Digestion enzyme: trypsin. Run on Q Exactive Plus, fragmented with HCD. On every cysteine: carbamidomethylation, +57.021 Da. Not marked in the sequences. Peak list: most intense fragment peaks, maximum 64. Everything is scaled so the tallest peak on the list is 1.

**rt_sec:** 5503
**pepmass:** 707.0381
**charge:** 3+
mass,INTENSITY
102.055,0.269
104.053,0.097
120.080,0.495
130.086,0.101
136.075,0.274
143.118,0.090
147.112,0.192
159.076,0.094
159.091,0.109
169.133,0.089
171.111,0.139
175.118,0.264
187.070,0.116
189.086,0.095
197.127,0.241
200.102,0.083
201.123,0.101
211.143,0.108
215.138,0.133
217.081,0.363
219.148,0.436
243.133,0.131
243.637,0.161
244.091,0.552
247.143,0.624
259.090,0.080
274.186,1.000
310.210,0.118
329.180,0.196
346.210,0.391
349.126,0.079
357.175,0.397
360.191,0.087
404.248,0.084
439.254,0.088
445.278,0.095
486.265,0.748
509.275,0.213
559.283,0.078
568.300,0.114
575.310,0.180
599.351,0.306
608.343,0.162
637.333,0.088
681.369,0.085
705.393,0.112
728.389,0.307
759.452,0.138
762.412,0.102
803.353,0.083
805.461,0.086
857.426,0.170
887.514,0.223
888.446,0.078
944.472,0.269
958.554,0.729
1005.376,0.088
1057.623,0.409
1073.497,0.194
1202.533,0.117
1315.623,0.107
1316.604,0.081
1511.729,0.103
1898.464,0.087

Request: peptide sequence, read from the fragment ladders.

From precursor m/z 707.0381 and charge 3+, the neutral mass comes to 2118.092 Da.

Starting from water plus a proton (19.018), the y series reads from the C-terminus:
y1 175.118: +156.100 = R
y2 274.186: +99.068 = V
y4 486.265: +212.079 = a gap that may be D + P (this step gives no order)
y5 599.351: +113.086 = L/I
y6 728.389: +129.038 = E
y7 857.426: +129.037 = E
y8 944.472: +87.046 = S
y9 1073.497: +129.025 = E
y10 1202.533: +129.036 = E
y11 1315.623: +113.090 = L/I
y13 1511.729: +196.106 = a gap that may be P + V (this step gives no order)
Last y ion to whole peptide (MH+): 607.37 = a gap (residues unknown)

Beginning at a proton (1.007), read the b ions from the N-terminus:
b2 247.143: +246.136 = a gap that may be F + V (this step gives no order)
b3 346.210: +99.067 = V
b4 445.278: +99.068 = V
b5 608.343: +163.065 = Y
b6 705.393: +97.050 = P

b 705.393 plus y 1315.623 differs from the neutral mass plus two protons by 99.09 = V

Together the steps give [gap 246.136]VVYPVLEESEEL[gap 212.079]VR, with each open stretch written as its mass. Mass does not tell L from I, so L stands for either.

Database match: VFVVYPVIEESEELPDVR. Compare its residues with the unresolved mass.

Gap 246.136 -> VF (246.137)
Gap 212.079 -> PD (212.080)
Its calculated mass is 2118.088 Da, and the precursor gives 2118.092.

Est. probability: 99%
Marked peaks:
- y2, 274.186
- y4, 486.265
- b2, 247.143
- Imm-F, 120.080
- a2, 219.148
- b3, 346.210
- int. ES, 217.081
- y6, 728.389
- y5, 599.351
- Imm-Y, 136.075
- Imm-E, 102.055
- y8, 944.472
- y1, 175.118
- int. PV, 197.127
- int. FVVY, 509.275
- y9, 1073.497
- y7, 857.426
- b5, 608.343
- y4++, 243.637
- int. IE-CO, 215.138
- int. IE, 243.133
- int. PVI, 310.210
- y10, 1202.533
- b6, 705.393
- int. LP, 211.143
- y11, 1315.623
- y13, 1511.729
- b4, 445.278
- int. ES-CO, 189.086
- int. PV-CO, 169.133
- int. PVIE, 439.254
- int. VYP, 360.191
- int. EE, 259.090
Probably co-isolated: DAGLVAQEILSGIK, 2+, precursor 707.40. Ions: y1 147.112, b2 187.070, b3 244.091, b4 357.175, y4 404.248, y7 759.452, y8 887.514, y9 958.554, y10 1057.623